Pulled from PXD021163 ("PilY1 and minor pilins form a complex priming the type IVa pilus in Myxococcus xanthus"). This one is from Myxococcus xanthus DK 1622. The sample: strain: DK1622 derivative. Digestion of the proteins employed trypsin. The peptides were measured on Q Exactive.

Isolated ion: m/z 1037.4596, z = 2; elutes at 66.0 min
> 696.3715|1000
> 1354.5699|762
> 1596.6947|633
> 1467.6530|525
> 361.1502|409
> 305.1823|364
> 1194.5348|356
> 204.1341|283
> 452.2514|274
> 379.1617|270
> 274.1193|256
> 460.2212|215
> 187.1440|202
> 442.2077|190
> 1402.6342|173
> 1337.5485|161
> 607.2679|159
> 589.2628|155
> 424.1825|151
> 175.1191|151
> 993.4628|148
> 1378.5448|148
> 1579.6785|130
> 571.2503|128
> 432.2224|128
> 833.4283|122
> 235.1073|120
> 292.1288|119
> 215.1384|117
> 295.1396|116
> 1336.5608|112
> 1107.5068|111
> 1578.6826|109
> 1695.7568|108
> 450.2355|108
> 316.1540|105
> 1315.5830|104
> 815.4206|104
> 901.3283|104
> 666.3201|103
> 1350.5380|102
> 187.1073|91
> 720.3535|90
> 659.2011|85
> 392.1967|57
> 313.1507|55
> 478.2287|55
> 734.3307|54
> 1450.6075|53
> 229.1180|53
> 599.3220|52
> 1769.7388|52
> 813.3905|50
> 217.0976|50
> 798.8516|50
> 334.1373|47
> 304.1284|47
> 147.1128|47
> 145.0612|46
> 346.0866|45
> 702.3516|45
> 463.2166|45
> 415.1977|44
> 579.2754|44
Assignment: GSFSVEIC[Carbamidomethyl]SNC[Carbamidomethyl]HPFFTGK
Confidence: confident
Modified residues: carbamidomethylation on C8 and carbamidomethylation on C11 | Formula: C91H132N24O28S2 | Calculated mass: 2072.9084 Da | Explained intensity: 78% | Backbone bonds with an ion: 16 of 17 | Protein: Large ribosomal subunit protein bL31 (rpmE, Q1D230) | Protein positions: 29-46 | Organism: Myxococcus xanthus | Residues whose order the peaks leave open: G1-S2
Peak assignments:
> 696.3715|1000 = y6
> 1354.5699|762 = y11
> 1596.6947|633 = y13
> 1467.6530|525 = y12
> 361.1502|409 = b4-H2O
> 305.1823|364 = y3
> 1194.5348|356 = y10
> 204.1341|283 = y2
> 452.2514|274 = y4
> 379.1617|270 = b4
> 274.1193|256 = b3-H2O
> 460.2212|215 = b5-H2O
> 187.1440|202 = n/a
> 442.2077|190 = n/a
> 1402.6342|173 = n/a
> 1337.5485|161 = y11-NH3
> 607.2679|159 = b6
> 589.2628|155 = b6-H2O
> 424.1825|151 = n/a
> 175.1191|151 = n/a
> 993.4628|148 = y8
> 1378.5448|148 = b12
> 1579.6785|130 = y13-NH3
> 571.2503|128 = n/a
> 432.2224|128 = n/a
> 833.4283|122 = y7
> 235.1073|120 = internal SF
> 292.1288|119 = b3
> 215.1384|117 = n/a
> 295.1396|116 = n/a
> 1336.5608|112 = y11-H2O
> 1107.5068|111 = y9
> 1578.6826|109 = y13-H2O
> 1695.7568|108 = y14
> 450.2355|108 = a5
> 316.1540|105 = n/a
> 1315.5830|104 = n/a
> 815.4206|104 = y7-H2O
> 901.3283|104 = n/a
> 666.3201|103 = n/a
> 1350.5380|102 = n/a
> 187.1073|91 = y2-NH3
> 720.3535|90 = b7
> 659.2011|85 = n/a
> 392.1967|57 = internal PFF
> 313.1507|55 = n/a
> 478.2287|55 = b5
> 734.3307|54 = y12(2+)
> 1450.6075|53 = n/a
> 229.1180|53 = internal VE
> 599.3220|52 = y5
> 1769.7388|52 = b15
> 813.3905|50 = n/a
> 217.0976|50 = internal SF-H2O
> 798.8516|50 = y13(2+)
> 334.1373|47 = n/a
> 304.1284|47 = n/a
> 147.1128|47 = y1
> 145.0612|46 = b2
> 346.0866|45 = n/a
> 702.3516|45 = b7-H2O
> 463.2166|45 = internal FSVE
> 415.1977|44 = n/a
> 579.2754|44 = a6